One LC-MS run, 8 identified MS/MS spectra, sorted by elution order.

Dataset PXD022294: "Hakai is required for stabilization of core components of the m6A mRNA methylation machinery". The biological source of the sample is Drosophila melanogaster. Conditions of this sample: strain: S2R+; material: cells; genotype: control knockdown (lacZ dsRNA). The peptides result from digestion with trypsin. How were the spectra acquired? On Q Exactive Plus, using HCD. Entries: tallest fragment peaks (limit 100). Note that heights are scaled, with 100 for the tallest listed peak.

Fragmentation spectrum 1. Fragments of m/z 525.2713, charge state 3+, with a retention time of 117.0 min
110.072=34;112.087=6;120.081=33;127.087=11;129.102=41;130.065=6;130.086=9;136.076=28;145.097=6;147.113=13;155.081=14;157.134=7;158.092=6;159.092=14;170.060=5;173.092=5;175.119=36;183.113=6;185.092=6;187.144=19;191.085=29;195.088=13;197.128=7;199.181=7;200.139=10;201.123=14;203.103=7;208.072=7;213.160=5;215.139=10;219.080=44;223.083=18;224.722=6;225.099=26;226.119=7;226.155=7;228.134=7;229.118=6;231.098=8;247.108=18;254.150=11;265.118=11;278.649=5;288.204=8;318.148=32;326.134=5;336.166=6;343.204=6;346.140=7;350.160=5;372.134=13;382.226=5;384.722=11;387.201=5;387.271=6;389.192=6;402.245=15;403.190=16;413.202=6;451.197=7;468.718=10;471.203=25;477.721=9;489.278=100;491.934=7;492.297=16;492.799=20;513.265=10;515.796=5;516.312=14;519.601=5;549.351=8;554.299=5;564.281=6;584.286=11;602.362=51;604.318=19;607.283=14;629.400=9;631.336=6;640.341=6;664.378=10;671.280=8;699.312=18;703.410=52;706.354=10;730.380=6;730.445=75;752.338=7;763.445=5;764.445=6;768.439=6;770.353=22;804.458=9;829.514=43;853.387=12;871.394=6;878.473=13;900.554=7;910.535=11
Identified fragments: y1 (175.119), y2 (288.204), y3 (402.245), y4 (489.278), y5 (602.362), y6 (703.410), y7 (804.458), b2 (225.099), b3 (372.134), b4 (471.203), b5 (584.286), b6 (699.312), b6 2+ (350.160), b7 (770.353), b8 (871.394), y1-NH3 (158.092), y6-H2O 2+ (343.204), b7-CH4SO (706.354), b7-H2O (752.338), b8-H2O (853.387), b9-H2O 2+ (477.721), p-NH3 3+ (519.601), imm(H) (110.072), imm(R-NH3) (112.087)
Likeliest peptide: SHM(+15.99)VLDATTLSNLR (prob. 0.99)
Mods: oxidation on M3
Theoretical neutral mass: 1572.7930 Da
Share of listed intensity explained: 35%
Bond coverage: 12 of 13
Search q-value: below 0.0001
Protein match: Probable DNA mismatch repair protein Msh6 (Msh6, Q9VUM0)
Species: Drosophila melanogaster
Observed mass: 1572.792 Da

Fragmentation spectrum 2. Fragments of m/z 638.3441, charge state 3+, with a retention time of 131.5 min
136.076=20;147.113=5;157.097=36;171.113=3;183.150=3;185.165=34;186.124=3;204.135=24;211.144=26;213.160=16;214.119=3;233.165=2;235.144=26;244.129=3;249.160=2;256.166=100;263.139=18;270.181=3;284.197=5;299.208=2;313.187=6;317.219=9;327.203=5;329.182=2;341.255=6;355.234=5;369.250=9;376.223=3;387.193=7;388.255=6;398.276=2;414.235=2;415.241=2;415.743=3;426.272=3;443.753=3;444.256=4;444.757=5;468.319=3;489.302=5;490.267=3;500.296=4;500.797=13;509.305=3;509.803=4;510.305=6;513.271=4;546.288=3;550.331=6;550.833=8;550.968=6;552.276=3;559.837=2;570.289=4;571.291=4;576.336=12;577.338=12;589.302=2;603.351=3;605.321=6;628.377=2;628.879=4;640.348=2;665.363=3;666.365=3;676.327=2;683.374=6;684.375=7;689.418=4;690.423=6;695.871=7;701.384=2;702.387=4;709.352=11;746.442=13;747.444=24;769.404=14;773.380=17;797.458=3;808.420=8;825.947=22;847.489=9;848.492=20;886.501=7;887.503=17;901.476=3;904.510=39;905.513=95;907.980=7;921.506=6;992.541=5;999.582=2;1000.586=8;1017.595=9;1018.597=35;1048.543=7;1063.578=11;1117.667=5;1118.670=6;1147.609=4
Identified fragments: y1 (147.113), y6 (676.327), y7 (773.380), y7 2+ (387.193), y8 (901.476), y9 (1048.543), y10 (1147.609), y12 2+ (695.871), y13 2+ (769.404), y13 3+ (513.271), y14 2+ (825.947), y14 3+ (550.968), y15 3+ (605.321), b2 (263.139), b3 (376.223), a2 (235.144), imm(Y) (136.076)
Likeliest peptide: VYLFDKVFKPNASQEK (prob. 0.99)
Mods: none
Theoretical neutral mass: 1912.0094 Da
Share of listed intensity explained: 17%
Bond coverage: 10 of 15
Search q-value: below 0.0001
Observed mass: 1912.010 Da
Another precursor seems to contribute: GVVIGTGLSTAIGK (2+), giving b2 (157.097), y2 (204.135), b3 (256.166), y3 (317.219), b4 (369.250), y4 (388.255), b5 (426.272), y5 (489.302), y6 (576.336), y7 (689.418), y8 (746.442), y9 (847.489), y10 (904.510), y11 (1017.595)

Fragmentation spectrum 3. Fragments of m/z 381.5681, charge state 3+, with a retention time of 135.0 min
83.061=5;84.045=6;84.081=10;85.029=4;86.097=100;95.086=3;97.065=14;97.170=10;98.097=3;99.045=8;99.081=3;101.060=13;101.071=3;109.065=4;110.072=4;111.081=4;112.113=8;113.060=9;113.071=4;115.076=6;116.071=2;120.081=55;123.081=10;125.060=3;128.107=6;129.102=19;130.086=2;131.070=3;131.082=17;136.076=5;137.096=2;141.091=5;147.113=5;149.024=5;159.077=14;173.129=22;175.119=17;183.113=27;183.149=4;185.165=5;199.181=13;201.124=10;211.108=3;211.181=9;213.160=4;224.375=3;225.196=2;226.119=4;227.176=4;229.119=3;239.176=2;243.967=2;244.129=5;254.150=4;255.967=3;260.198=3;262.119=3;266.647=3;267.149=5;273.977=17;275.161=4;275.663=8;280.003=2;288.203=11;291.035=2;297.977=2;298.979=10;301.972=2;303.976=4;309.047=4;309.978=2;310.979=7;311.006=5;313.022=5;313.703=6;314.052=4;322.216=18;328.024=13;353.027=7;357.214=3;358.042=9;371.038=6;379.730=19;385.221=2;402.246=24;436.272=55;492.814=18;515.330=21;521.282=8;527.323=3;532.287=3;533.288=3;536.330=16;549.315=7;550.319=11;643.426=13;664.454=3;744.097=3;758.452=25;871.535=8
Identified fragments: y1 (175.119), y2 (288.203), y3 (402.246), y4 (515.330), y5 (643.426), y5 2+ (322.216), y6 (758.452), y6 2+ (379.730), y7 (871.535), y7 2+ (436.272), y8 2+ (492.814), y9 2+ (536.330), b2 (159.077), y3-NH3 (385.221), y5-NH3 2+ (313.703), y9-H2O 2+ (527.323), b3-H2O (254.150), a2 (131.082), internal SI-CO (173.129), internal SI-H2O (183.113), internal IL-CO (199.181), internal SI (201.124), internal IL (227.176), internal LD (229.119), internal DK (244.129), internal LDK (357.214), imm(K-NH3) (84.081), imm(L/I) (86.097)
Likeliest peptide: ASILDKLNIR (prob. 0.99)
Mods: none
Theoretical neutral mass: 1141.6819 Da
Share of listed intensity explained: 53%
Bond coverage: 9 of 9
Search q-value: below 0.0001
Protein match: Actin-histidine N-methyltransferase (Setd3, Q9W3U1)
Species: Drosophila melanogaster
Observed mass: 1141.682 Da

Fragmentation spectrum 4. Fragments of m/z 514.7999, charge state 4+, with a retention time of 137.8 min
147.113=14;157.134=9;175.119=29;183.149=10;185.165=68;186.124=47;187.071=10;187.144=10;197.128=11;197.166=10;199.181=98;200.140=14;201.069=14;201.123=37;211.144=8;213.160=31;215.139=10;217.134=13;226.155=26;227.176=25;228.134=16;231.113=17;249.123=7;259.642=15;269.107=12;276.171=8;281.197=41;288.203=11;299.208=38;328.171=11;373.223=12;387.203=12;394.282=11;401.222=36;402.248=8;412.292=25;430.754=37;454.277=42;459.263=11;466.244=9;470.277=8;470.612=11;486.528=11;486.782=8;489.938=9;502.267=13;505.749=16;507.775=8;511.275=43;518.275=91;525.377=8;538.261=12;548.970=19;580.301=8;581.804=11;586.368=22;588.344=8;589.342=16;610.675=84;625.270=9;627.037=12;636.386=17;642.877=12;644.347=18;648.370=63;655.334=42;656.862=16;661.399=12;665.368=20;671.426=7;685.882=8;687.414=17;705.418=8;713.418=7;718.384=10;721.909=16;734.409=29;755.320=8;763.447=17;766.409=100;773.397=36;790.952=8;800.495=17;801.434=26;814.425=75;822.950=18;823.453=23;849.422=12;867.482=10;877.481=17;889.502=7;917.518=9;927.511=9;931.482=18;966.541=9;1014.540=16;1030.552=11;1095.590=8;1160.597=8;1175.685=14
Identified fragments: y1 (175.119), y4 (518.275), y4 2+ (259.642), y5 (655.334), y5 2+ (328.171), y7 (931.482), y7 2+ (466.244), y8 (1030.552), y9 2+ (580.301), y9 3+ (387.203), y10 2+ (644.347), y12 2+ (766.409), y12 3+ (511.275), y13 2+ (822.950), y13 3+ (548.970), y15 3+ (610.675), y16 3+ (648.370), y16 4+ (486.528), b2 (227.176), b4 (412.292), b5 (525.377), y4-CH4SO (454.277), y7-CH4SO (867.482), y9-CH4SO (1095.590), y12-CH4SO 2+ (734.409), y13-CH4SO 2+ (790.952), b4-H2O (394.282), a2 (199.181), internal LP-CO (183.149), internal GK (186.124), internal LP (211.144), internal FK (276.171), internal LGK (299.208), internal PFK (373.223), internal PFKE (502.267), y16 4+ 13C (486.782), y13 2+ 13C (823.453)
Likeliest peptide: LLGKLPFKEVYLHPM(+15.99)VR (prob. 0.99)
Mods: oxidation on M15
Theoretical neutral mass: 2055.1703 Da
Share of listed intensity explained: 50%
Bond coverage: 11 of 16
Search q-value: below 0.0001
Observed mass: 2055.170 Da

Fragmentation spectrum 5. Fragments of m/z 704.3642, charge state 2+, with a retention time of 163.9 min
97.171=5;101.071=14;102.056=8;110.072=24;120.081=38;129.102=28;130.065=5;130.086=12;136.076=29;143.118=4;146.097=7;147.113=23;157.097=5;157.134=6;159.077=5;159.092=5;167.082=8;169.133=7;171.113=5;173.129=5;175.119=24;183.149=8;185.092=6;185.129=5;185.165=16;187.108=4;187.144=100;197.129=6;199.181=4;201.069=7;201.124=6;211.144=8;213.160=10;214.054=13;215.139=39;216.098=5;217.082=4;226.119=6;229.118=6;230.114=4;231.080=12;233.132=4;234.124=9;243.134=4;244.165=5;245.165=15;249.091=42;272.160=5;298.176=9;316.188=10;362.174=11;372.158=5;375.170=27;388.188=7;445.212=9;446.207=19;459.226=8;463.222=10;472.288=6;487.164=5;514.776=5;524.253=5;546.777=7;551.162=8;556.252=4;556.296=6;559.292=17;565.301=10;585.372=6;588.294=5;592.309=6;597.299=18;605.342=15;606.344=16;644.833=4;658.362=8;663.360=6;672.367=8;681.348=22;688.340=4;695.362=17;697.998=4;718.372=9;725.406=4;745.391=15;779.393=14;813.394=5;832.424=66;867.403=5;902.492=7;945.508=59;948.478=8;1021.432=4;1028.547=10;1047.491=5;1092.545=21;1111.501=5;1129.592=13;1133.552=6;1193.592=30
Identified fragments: y1 (147.113), y2 (375.170), y3 (446.207), y4 (559.292), y5 (658.362), y6 (745.391), y7 (832.424), y8 (945.508), y9 (1092.545), y9 2+ (546.777), y10 (1193.592), y10 2+ (597.299), b2 (215.139), b3 (316.188), b4 (463.222), y1-H2O (129.102), y1-NH3 (130.086), y9-CH4SO (1028.547), y9-CH4SO 2+ (514.776), y10-CH4SO (1129.592), y10-CH4SO 2+ (565.301), y10-H2O 2+ (588.294), y11-H2O 2+ (644.833), b2-H2O (197.129), b3-H2O (298.176), b4-H2O (445.212), a2 (187.144), p-CH4SO 2+ (672.367), p-H2O 2+ (695.362), internal LA-CO (157.134), internal IS-CO (173.129), internal LA (185.129), internal VL-CO (185.165), internal SV (187.108), internal IS (201.124), internal VL (213.160), internal TM(+15.99)-H2O (231.080), internal TM(+15.99) (249.091), internal LTM(+15.99) (362.174)
Likeliest peptide: TLTM(+15.99)ISSVLAC(+125.05)K (prob. 0.99)
Mods: oxidation on M4 and N-ethylmaleimide on C11
Theoretical neutral mass: 1406.7149 Da
Share of listed intensity explained: 58%
Bond coverage: 10 of 11
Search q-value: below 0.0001
Observed mass: 1406.714 Da

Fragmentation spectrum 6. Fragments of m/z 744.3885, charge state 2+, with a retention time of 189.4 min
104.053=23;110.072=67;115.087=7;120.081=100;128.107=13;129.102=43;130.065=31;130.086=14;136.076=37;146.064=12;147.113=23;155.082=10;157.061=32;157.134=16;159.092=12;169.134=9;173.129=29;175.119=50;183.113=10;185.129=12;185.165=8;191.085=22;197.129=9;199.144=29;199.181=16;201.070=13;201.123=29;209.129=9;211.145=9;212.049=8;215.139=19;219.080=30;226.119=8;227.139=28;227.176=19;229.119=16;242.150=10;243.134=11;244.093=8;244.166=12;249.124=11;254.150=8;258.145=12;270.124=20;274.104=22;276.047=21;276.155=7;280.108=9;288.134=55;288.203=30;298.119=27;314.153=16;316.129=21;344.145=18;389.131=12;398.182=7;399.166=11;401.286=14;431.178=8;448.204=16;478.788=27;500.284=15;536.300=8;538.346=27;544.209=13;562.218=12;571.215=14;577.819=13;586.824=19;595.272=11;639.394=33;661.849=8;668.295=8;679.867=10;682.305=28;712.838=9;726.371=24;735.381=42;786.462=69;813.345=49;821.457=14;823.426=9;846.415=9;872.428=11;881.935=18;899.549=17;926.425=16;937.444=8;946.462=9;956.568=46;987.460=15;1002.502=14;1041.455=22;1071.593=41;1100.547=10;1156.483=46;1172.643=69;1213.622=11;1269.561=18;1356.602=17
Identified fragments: y1 (175.119), y2 (288.203), y3 (401.286), y4 (538.346), y5 (639.394), y6 (786.462), y7 (899.549), y8 (956.568), y8 2+ (478.788), y9 (1071.593), y9 2+ (536.300), y10 (1172.643), y10 2+ (586.824), y11 2+ (679.867), b2 (316.129), y10-H2O 2+ (577.819), b2-H2O (298.119), b3-H2O (399.166), b5-H2O (571.215), a2 (288.134), p-H2O 2+ (735.381), internal TDG (274.104), imm(H) (110.072), imm(F) (120.081), imm(W) (159.092)
Likeliest peptide: EWTDGLFTHILR (prob. 0.99)
Mods: none
Theoretical neutral mass: 1486.7569 Da
Share of listed intensity explained: 41%
Bond coverage: 11 of 11
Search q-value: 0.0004
Protein match: Dynein heavy chain, cytoplasmic (Dhc64C, P37276)
Species: Drosophila melanogaster
Observed mass: 1486.762 Da

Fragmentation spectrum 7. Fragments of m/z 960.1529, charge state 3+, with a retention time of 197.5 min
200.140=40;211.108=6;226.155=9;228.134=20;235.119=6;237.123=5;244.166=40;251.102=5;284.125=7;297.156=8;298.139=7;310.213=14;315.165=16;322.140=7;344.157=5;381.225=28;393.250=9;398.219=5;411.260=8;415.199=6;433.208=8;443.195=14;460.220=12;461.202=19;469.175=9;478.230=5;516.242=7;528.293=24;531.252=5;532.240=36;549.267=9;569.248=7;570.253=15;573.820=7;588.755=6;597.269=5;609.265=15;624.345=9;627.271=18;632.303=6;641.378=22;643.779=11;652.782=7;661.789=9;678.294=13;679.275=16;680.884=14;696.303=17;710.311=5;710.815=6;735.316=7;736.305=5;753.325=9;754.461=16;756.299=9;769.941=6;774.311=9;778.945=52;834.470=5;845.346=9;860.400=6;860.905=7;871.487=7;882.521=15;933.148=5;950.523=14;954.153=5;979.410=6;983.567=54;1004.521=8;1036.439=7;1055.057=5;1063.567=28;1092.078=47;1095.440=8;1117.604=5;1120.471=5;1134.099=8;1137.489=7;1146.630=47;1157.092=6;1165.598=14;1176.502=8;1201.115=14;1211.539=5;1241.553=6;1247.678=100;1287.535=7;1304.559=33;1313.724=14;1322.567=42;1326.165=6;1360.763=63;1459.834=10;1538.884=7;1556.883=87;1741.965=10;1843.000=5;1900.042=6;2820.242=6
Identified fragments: y2 (244.166), y3 (381.225), y4 (528.293), y5 (641.378), y6 (754.461), y7 (882.521), y8 (983.567), y9 (1146.630), y9 2+ (573.820), y10 (1247.678), y10 2+ (624.345), y11 (1360.763), y11 2+ (680.884), y12 (1459.834), y13 (1556.883), y13 2+ (778.945), y15 (1741.965), y15 2+ (871.487), y16 (1843.000), y17 (1900.042), y17 2+ (950.523), y19 2+ (1063.567), y20 2+ (1092.078), y21 2+ (1165.598), y22 2+ (1201.115), y24 2+ (1326.165), b2 (228.134), b3 (315.165), b4 (478.230), b5 (549.267), b6 (696.303), b7 (753.325), b9 (979.410), b10 (1036.439), b11 (1137.489), b13 (1322.567), y2-H2O (226.155), y13-H2O (1538.884), y13-H2O 2+ (769.941), y14-NH3 2+ (834.470), y19-NH3 2+ (1055.057), y21-NH3 2+ (1157.092), b2-NH3 (211.108), b3-H2O (297.156), b3-NH3 (298.139), b4-H2O (460.220), b4-NH3 (461.202), b5-H2O (531.252), b5-NH3 (532.240), b6-CH4SO (632.303), b6-H2O (678.294), b6-NH3 (679.275), b7-H2O (735.316), b7-NH3 (736.305), b11-NH3 (1120.471), b12-H2O (1176.502), b13-H2O (1304.559), a2 (200.140), p-H2O 3+ (954.153), internal HP (235.119), internal SY (251.102), internal GPE (284.125), internal PVI (310.213), internal SYA (322.140), internal GTGQ (344.157), internal IFH (398.219), internal PVIT (411.260), internal SYAM(+15.99) (469.175), internal PEGTGQ (570.253)
Likeliest peptide: QVSYAM(+15.99)GPEGTGQPVITYTQLIFHPK (prob. 0.99)
Mods: oxidation on M6
Theoretical neutral mass: 2877.4371 Da
Share of listed intensity explained: 83%
Bond coverage: 21 of 25
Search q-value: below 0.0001
Protein match: LD21067p (PAPLA1, Q9VLS7)
Species: Drosophila melanogaster
Observed mass: 2877.437 Da

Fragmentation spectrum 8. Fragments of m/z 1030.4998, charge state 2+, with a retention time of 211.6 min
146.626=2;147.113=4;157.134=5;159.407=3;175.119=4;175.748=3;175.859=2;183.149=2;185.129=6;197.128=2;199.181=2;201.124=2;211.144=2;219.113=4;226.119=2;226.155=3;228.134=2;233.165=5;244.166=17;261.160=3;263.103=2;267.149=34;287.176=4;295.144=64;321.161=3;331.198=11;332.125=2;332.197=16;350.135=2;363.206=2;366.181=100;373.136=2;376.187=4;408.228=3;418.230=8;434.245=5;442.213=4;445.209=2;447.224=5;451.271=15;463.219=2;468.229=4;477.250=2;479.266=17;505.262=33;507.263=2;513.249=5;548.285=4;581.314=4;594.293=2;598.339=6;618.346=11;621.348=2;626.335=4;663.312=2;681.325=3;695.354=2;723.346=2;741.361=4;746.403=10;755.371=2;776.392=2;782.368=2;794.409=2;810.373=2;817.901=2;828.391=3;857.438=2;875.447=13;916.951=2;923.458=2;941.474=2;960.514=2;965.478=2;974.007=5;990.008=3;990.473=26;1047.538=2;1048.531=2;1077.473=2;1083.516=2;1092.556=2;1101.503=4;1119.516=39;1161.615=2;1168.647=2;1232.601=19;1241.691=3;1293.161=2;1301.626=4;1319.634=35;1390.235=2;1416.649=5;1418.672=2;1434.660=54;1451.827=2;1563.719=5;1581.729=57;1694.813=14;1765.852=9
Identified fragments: y1 (147.113), y2 (244.166), y3 (331.198), y4 (418.230), y5 (505.262), y6 (618.346), y7 (746.403), y8 (875.447), y9 (990.473), y10 (1119.516), y11 (1232.601), y12 (1319.634), y13 (1434.660), y14 (1581.729), y15 (1694.813), y16 (1765.852), b2 (295.144), b3 (366.181), b4 (479.266), b5 (626.335), b6 (741.361), b7 (828.391), b8 (941.474), y2-H2O (226.155), y8-H2O (857.438), y10-H2O (1101.503), y12-H2O (1301.626), y13-H2O (1416.649), y14-H2O (1563.719), y14-H2O 2+ (782.368), b6-H2O (723.346), a2 (267.149), a4 (451.271), a5 (598.339), internal AL-CO (157.134), internal AL (185.129), internal SL (201.124), internal FA (219.113), internal LF-CO (233.165), internal LF (261.160), internal FD (263.103), internal FDS-H2O (332.125), internal FAL (332.197), internal FDS (350.135), internal DEQ (373.136), internal LFD (376.187), internal ALFD (447.224), internal LFDS (463.219)
Likeliest peptide: FFALFDSLEDEQISSSPK (prob. 0.99)
Mods: none
Theoretical neutral mass: 2058.9786 Da
Share of listed intensity explained: 85%
Bond coverage: 16 of 17
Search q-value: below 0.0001
Protein match: alpha-glucosidase (CD98hc, A0A0B4KGE4)
Species: Drosophila melanogaster
Observed mass: 2058.985 Da